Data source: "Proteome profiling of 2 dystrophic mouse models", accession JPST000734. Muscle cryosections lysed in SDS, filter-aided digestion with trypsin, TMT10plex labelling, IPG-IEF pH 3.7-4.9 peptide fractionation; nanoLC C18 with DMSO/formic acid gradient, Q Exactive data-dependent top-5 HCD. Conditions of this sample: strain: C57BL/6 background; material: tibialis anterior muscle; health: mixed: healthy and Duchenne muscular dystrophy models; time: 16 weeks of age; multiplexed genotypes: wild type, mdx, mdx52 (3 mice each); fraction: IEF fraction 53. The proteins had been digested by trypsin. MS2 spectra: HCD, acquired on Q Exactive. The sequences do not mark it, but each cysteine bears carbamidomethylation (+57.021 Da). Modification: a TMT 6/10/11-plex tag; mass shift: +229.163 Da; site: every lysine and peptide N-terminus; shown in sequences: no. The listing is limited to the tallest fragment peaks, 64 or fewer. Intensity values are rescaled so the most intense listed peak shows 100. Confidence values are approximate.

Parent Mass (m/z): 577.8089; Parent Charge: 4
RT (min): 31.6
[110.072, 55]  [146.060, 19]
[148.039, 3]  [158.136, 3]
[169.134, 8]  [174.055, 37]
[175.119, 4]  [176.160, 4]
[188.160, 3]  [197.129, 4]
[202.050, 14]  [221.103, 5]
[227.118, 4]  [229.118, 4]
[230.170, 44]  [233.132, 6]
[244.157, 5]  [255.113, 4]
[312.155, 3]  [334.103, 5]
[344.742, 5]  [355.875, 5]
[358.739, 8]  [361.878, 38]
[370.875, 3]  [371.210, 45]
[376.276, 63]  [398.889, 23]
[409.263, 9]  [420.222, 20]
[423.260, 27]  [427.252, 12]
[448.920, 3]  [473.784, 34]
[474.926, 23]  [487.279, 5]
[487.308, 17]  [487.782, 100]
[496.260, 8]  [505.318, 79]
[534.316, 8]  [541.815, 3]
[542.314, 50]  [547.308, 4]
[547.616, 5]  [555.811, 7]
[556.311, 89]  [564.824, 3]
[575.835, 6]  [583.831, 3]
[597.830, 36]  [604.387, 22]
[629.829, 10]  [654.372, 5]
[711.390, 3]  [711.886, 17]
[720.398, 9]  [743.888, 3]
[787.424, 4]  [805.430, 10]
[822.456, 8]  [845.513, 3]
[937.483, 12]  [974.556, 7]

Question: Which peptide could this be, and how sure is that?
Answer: KEEEHM[Oxidation]IDW[Dioxidation]VEK
Reliability: probable, 90%

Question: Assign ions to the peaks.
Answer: 110.072 [imm H], 229.118 [ID internal], 230.170 [cleaved tag], 244.157 [y2-18(2+)], 334.103 [DW[Dioxidation] internal], 358.739 [b2(2+)], 371.210 [b5(3+)], 376.276 [y1], 420.222 [b6(3+)], 423.260 [b3(2+)], 487.308 [y2-18], 487.782 [b4(2+)], 496.260 [b8(3+)], 505.318 [y2], 547.308 [b5-18(2+)], 556.311 [b5(2+)], 604.387 [y3], 629.829 [b6(2+)], 743.888 [b8(2+)], 805.430 [y4-17], 822.456 [y4], 845.513 [b3], 937.483 [y5], 974.556 [b4]

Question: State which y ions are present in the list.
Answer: y1, y2, y3, y4 and y5.

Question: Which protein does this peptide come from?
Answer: ATP synthase peripheral stalk subunit b, mitochondrial (Atp5pb, Q9CQQ7), residues 210 to 221.

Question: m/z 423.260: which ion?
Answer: m/z 423.260: b3(2+), the first 3 residues (KEE), charge 2+.

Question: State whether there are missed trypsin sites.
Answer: The number of missed sites is 1: after K1.